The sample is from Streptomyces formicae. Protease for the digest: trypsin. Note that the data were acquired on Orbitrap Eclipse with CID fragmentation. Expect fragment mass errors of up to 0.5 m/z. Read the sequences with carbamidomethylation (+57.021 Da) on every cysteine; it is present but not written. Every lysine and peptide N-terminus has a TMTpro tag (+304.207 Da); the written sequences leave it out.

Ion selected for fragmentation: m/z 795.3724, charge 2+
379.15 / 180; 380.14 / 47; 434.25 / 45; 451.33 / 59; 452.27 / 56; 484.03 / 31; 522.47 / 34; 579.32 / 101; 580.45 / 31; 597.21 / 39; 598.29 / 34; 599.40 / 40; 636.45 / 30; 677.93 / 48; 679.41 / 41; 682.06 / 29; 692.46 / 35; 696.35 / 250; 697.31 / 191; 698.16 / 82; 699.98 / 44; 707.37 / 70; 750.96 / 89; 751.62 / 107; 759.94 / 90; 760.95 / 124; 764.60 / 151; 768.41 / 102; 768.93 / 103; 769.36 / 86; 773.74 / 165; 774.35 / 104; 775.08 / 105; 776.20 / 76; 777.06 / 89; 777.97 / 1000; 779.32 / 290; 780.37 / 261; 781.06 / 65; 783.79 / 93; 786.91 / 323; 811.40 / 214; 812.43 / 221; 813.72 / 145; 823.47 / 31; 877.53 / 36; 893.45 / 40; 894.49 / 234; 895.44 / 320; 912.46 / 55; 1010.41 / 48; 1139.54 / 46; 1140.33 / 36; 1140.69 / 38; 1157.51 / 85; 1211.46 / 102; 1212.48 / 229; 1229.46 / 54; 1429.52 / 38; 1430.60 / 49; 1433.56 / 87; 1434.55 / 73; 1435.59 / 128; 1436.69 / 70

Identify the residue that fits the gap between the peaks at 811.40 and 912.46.
Subtraction gives 101.06, which matches the residue mass of threonine (T) (101.05).

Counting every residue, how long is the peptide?
The peptide has 11 residues.

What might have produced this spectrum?
1) EFDDTPSDFGR (prob. 99%)

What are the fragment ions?
379.15: y3, 779.32: y7, 434.25: b1, 696.35: b3, 811.40: b4, 912.46: b5, 1211.46: b8, 894.49: y8 or b5-H2O, 380.14: y3 iso1

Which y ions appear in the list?
y3 and y7.

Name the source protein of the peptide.
Transcription termination/antitermination protein NusA (nusA, A0A291QH72), residues 74 to 84.

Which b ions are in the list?
b1, b3, b4, b5 and b8.